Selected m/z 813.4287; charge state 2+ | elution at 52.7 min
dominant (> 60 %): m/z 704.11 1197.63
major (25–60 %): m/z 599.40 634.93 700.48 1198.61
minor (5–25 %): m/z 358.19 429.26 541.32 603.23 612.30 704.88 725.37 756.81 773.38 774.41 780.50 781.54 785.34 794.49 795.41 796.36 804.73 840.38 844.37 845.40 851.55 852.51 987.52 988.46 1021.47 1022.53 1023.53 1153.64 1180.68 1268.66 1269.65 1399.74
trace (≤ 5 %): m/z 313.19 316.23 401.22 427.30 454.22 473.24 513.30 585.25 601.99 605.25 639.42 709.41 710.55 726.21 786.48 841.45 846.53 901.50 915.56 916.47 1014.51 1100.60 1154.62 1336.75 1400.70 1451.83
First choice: LLMAPIFDLANHDR (secure, 99%)
Formula: C73H116N20O20S
Intensity explained: 59%
Backbone bonds with an ion: 12 of 13
From protein: Uncharacterized protein (CHLRE_12g503450v5, A8IJK6)
Measured neutral mass: 1624.843 Da
Order taken from the database: none
Labelled peaks: [(427.30, "y3"), (541.32, "y4"), (612.30, "y5"), (725.37, "y6"), (840.38, "y7"), (987.52, "y8"), (1100.60, "y9"), (1197.63, "y10"), (599.40, "y10^2+"), (1268.66, "y11"), (634.93, "y11^2+"), (1399.74, "y12"), (700.48, "y12^2+"), (358.19, "b3"), (429.26, "b4"), (639.42, "b6"), (786.48, "b7"), (901.50, "b8"), (1014.51, "b9"), (1336.75, "b12"), (1451.83, "b13"), (1180.68, "y10-17"), (401.22, "a4"), (804.73, "precursor-18^2+"), (726.21, "y6 iso1"), (841.45, "y7 iso1"), (988.46, "y8 iso1"), (1198.61, "y10 iso1"), (1269.65, "y11 iso1"), (1400.70, "y12 iso1")]

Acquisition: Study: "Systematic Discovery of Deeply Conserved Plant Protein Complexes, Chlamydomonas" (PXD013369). Sample source (organism): Chlamydomonas reinhardtii. The sample: run type: fraction series; material: whole cells; fraction: 50. Proteolytic enzyme: trypsin. Ion dissociation was performed by CID. Fragment masses are of low resolution, good to about 0.5 m/z.